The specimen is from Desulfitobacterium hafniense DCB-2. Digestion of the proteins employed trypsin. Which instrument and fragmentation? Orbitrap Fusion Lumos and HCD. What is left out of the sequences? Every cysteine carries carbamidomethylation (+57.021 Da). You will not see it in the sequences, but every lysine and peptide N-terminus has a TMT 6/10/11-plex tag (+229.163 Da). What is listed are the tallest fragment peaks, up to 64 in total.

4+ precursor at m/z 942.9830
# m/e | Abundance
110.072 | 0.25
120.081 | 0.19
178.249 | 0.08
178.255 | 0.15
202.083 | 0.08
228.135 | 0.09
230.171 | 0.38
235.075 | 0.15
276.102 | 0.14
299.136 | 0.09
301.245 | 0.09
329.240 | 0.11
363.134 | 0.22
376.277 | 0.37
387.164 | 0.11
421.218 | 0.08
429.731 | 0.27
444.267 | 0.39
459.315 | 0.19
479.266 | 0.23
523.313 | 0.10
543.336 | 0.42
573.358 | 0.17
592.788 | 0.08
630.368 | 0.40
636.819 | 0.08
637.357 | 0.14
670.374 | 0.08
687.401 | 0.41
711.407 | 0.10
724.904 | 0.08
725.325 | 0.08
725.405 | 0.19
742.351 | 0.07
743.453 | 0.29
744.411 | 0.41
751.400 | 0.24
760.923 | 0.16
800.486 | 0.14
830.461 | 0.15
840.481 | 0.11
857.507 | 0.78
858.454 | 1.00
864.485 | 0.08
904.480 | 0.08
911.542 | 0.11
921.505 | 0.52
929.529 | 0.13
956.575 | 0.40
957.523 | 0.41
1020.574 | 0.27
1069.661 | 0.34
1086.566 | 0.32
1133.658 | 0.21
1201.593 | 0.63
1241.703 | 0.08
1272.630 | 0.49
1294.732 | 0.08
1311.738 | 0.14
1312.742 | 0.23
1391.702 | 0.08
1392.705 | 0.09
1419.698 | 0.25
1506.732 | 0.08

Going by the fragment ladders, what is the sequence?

Precursor record: m/z 942.9830 | charge 4+ | neutral mass 3767.903 Da.

The y series is read from the C-terminus and starts from water plus a proton (19.018):
y1 376.277: +357.259 = K(+229.16)
y2 523.313: +147.036 = M(+15.99)
y3 637.357: +114.044 = N
y4 751.400: +114.043 = N
y5 864.485: +113.085 = L/I
y6 921.505: +57.020 = G
y7 1020.574: +99.069 = V
y8 1133.658: +113.084 = L/I
Remaining mass between the last y ion and MH+: 2635.25 = a stretch that the mass alone does not identify

b-ion ladder, read starting at the N-terminus, from a single proton (1.007):
b1 329.240: +328.233 = V with the terminal +229.16
b2 444.267: +115.027 = D
b3 543.336: +99.069 = V
b4 630.368: +87.032 = S
b5 744.411: +114.043 = N
b6 858.454: +114.043 = N
b7 957.523: +99.069 = V
b8 1086.566: +129.043 = E
b9 1201.593: +115.027 = D
b10 1272.630: +71.037 = A
b11 1419.698: +147.068 = F
b12 1506.732: +87.034 = S

From b 1506.732, y 1133.658 and the neutral mass: 1129.53 = a stretch that the mass alone does not identify

From these steps alone: VDVSNNVEDAFS[1129.53]LVGLNNM(ox)K. Mass does not tell L from I, so L stands for either.

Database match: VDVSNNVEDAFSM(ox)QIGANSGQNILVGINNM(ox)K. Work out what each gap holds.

M(ox)QIGANSGQNI accounts for the 1129.53 gap (calc. 1129.519).
The whole peptide comes to 3767.886 Da, against 3767.903 measured.

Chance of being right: 99%
Assignments: 120.081 [immonium F] | 202.083 [internal SN] | 228.135 [internal NI] | 230.171 [whole tag] | 235.075 [internal SM(ox)] | 276.102 [internal M(ox)Q] | 301.245 [a1] | 329.240 [b1] | 363.134 [internal SM(ox)Q] | 376.277 [y1] | 387.164 [internal NSGQ] | 444.267 [b2] | 459.315 [y2-64] | 523.313 [y2] | 543.336 [b3] | 573.358 [y3-64] | 630.368 [b4] | 637.357 [y3] | 687.401 [y4-64] | 744.411 [b5] | 751.400 [y4] | 800.486 [y5-64] | 830.461 [a6] | 857.507 [y6-64] | 858.454 [b6] | 864.485 [y5] | 904.480 [y6-17] | 921.505 [y6] | 929.529 [a7] | 956.575 [y7-64] | 957.523 [b7] | 1020.574 [y7] | 1069.661 [y8-64] | 1086.566 [b8] | 1133.658 [y8] | 1201.593 [b9] | 1272.630 [b10] | 1391.702 [a11] | 1392.705 [a11+i] | 1419.698 [b11] | 1506.732 [b12]